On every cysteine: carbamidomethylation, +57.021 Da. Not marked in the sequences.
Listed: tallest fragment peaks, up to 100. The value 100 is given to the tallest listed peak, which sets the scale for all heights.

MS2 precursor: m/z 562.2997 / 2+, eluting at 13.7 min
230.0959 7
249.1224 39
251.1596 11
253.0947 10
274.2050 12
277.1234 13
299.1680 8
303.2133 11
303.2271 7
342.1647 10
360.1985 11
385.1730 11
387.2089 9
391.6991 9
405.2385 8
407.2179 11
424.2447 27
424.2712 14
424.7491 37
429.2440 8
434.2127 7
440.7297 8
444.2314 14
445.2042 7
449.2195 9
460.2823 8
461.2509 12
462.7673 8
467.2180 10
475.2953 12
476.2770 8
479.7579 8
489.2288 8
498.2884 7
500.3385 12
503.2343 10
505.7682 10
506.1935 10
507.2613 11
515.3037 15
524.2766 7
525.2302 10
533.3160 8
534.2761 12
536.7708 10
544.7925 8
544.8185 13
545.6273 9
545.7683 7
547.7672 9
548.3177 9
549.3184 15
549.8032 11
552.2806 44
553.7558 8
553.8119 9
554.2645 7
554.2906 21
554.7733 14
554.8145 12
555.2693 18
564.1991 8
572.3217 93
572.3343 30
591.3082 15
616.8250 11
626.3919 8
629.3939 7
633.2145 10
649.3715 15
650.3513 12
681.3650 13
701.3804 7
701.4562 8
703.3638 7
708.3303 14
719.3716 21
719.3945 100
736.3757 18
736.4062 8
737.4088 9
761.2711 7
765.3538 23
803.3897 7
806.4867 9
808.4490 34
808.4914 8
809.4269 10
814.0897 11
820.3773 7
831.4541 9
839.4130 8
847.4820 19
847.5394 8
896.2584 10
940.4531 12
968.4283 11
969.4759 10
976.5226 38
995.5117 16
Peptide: FEKFGPDRK
Match confidence: 99%
Modifications: none
Theoretical neutral mass: 1122.5822 Da
Error: +2.4 ppm
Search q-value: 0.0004
Peak assignments:
  249.1224 a2
  277.1234 b2
  303.2133 y2
  360.1985 y6++
  387.2089 b3-H2O
  424.2447 y7++
  479.7579 y8-H2O++
  515.3037 y4
  534.2761 b4-H2O
  552.2806 b4
  572.3217 y5
  591.3082 b5-H2O
  701.3804 y6-H2O
  719.3945 y6
  803.3897 b7-H2O
  847.4820 y7
  976.5226 y8

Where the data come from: Derived from Arabidopsis thaliana. Sample conditions: material: seedlings; time: 10 days; extract: anti-GFP immunoprecipitation. Proteins were digested with trypsin. These are CID spectra acquired on timsTOF Pro.